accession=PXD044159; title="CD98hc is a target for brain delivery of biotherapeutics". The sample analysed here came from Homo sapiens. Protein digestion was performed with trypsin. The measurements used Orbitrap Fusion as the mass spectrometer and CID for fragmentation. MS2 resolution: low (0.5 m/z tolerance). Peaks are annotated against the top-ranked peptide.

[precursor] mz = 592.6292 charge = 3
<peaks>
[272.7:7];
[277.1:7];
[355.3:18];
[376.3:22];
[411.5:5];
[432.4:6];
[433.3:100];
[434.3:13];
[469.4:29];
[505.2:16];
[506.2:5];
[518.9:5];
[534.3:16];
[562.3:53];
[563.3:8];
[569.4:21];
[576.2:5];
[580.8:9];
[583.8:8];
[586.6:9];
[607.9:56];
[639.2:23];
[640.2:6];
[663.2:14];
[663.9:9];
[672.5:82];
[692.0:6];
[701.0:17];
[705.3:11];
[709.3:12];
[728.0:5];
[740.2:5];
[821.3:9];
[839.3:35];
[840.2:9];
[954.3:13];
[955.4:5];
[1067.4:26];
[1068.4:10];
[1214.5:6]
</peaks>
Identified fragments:
* 376.3 = y1+
* 433.3 = y2+
* 562.3 = y3+
* 709.3 = y4+
* 355.3 = y4++
* 469.4 = y6++
* 518.9 = y7++
* 569.4 = y8++
* 639.2 = b5+
* 740.2 = b6+
* 839.3 = b7+
* 954.3 = b8+
* 1067.4 = b9+
* 534.3 = b9++
* 1214.5 = b10+
* 607.9 = b10++
* 672.5 = b11++
* 701.0 = b12++
* 821.3 = b7-H2O+
* 663.2 = b11-H2O++
* 692.0 = b12-H2O++
* 586.6 = parent-H2O+++
* 434.3 = y2+ iso1
* 563.3 = y3+ iso1
* 640.2 = b5+ iso1
* 840.2 = b7+ iso1
* 955.4 = b8+ iso1
* 1068.4 = b9+ iso1
Top candidate: TDM(+15.99)FQTVDLFEGK(+229.16) [secure]
Modified residues: oxidation on M3 and a TMT 6/10/11-plex tag on K13
Molecular formula: C76[13C]4H123N16[15N]O26S
Theoretical neutral mass: 1774.8650 Da
Precursor mass error: +0.4 ppm
Cleavages seen: 8 of 12
Source protein: Transgelin (TAGLN, Q01995)
Position in protein: 109-121
Species: Homo sapiens
Neutral mass: 1774.866 Da
Order not shown by the fragments: T1-Q5